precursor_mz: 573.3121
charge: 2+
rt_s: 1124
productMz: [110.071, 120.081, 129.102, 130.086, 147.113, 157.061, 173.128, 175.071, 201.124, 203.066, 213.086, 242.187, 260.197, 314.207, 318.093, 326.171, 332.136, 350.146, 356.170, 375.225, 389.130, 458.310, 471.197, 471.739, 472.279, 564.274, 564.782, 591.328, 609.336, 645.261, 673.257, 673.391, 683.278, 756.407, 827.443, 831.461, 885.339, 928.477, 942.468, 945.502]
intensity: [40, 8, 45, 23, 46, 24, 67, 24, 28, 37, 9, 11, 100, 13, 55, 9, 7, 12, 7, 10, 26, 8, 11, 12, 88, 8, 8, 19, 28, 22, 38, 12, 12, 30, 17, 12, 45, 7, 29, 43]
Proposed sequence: TVNGTVGEALGK - fair, 80%
Neutral mass: 1144.610 Da
Ion assignments: 129.10 = y1-H2O, 130.09 = y1-NH3, 147.11 = y1, 173.13 = a2, 201.12 = b2, 673.39 = y7, 831.46 = y9, 928.48 = y10-NH3, 945.50 = y10

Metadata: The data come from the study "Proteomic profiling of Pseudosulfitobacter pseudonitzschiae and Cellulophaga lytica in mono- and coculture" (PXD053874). Organisms in this study: Cellulophaga lytica and Pseudosulfitobacter pseudonitzschiae. Sample details: material: cells from agar colonies; medium: RMAR agar (1.2% agar). Protein digestion was performed with trypsin. Acquired on Orbitrap Exploris 480 with HCD.